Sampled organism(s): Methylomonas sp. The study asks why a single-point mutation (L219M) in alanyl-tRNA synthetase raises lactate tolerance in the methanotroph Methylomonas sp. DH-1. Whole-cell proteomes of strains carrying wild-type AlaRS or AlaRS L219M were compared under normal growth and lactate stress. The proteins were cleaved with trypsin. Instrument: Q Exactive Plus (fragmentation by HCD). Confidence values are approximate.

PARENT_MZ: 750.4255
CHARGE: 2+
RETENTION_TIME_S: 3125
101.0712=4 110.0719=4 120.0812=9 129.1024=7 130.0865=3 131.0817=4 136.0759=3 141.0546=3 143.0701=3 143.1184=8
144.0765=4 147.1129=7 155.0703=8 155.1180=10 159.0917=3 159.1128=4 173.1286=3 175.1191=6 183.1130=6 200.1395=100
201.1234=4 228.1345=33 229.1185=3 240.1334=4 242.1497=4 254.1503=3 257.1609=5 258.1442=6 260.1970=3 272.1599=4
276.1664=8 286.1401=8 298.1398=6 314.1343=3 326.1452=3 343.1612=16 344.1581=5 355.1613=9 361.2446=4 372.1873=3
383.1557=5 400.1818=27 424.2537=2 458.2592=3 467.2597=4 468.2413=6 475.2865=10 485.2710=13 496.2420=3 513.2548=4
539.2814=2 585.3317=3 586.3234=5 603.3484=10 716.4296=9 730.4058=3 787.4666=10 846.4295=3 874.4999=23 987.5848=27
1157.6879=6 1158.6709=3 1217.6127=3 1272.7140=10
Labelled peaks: 147.11 is y1 +K | 260.20 is y2 +L | 361.24 is y3 +T | 475.29 is y4 +N | 603.35 is y5 +Q | 716.43 is y6 +I | 787.47 is y7 +A | 874.50 is y8 +S | 987.58 is y9 +L | 1157.69 is y11 +GI | 1272.71 is y12 +D | 228.13 is b2 +(cam)-GL | 343.16 is b3 +D | 400.18 is b4 +G | 129.10 is y1-H2O | 130.09 is y1-NH3 | 458.26 is y4-NH3 | 585.33 is y5-H2O | 586.32 is y5-NH3 | 200.14 is a2 | 372.19 is a4 | 173.13 is LS-CO internal | 183.11 is LS-H2O internal | 201.12 is LS internal | 229.12 is LD internal | 242.15 is IQ internal | 254.15 is LSA-H2O internal | 272.16 is LSA internal | 286.14 is LDG internal | 326.15 is QNT-H2O internal | 344.16 is QNT internal | 101.07 is imm Q
Best match: (cam)-GLDGILSAIQNTLK
Estimated confidence: 0.70
Observed mass: 1498.836 Da